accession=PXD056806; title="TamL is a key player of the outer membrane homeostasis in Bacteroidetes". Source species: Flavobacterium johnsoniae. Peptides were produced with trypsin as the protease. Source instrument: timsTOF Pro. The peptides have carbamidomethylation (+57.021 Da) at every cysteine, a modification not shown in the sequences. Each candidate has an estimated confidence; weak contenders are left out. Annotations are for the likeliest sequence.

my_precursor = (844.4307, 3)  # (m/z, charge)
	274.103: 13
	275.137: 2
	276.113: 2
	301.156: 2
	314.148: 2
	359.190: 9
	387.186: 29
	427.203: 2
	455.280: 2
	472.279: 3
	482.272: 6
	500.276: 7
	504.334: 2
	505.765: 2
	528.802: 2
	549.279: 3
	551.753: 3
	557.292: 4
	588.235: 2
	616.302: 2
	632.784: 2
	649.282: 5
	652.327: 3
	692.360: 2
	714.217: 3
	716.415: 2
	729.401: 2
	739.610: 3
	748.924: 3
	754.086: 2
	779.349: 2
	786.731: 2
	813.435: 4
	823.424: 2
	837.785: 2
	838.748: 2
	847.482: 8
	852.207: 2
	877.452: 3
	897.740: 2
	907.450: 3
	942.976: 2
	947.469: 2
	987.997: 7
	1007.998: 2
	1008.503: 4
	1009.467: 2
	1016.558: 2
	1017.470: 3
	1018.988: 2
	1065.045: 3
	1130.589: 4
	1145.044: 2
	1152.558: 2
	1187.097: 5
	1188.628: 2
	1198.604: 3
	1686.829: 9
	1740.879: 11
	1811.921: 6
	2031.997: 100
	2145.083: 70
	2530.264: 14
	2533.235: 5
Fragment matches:
| m/z | ion |
|---|---|
| 505.77 | y8^2+ |
| 549.28 | y9^2+ |
| 1198.60 | y10 |
| 692.36 | y12^2+ |
| 813.44 | y14^2+ |
| 1740.88 | y15 |
| 1811.92 | y16 |
| 988.00 | y17^2+ |
| 2032.00 | y18 |
| 2145.08 | y19 |
| 1187.10 | y21^2+ |
| 274.10 | b3 |
| 387.19 | b4 |
| 500.28 | b5 |
| 557.29 | b6 |
| 1008.00 | y18-NH3^2+ |
| 1017.47 | b10-H2O |
| 359.19 | a4 |
| 472.28 | a5 |
| 838.75 | prec-NH3^3+ |
| 1008.50 | y18-NH3^2+ 13C |
Rank 1: SADIIGYADEIGKTSYNTELSRK (very high, 99%)
Modified residues: none | Formula: C109H175N29O40 | Calculated mass: 2530.2551 Da | Precursor mass error: +6.0 ppm | Share of listed intensity explained: 69% | Cleavages seen: 12 of 22 | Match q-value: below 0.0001 | Protein match: OmpA-OmpF porin, OOP family (SAMN05444388_104169, A0A1M6V170) | Position in protein: 349-371 | Order not fixed by the main ion series: S1-A2, E10-I11, G12-K13, Y16-K23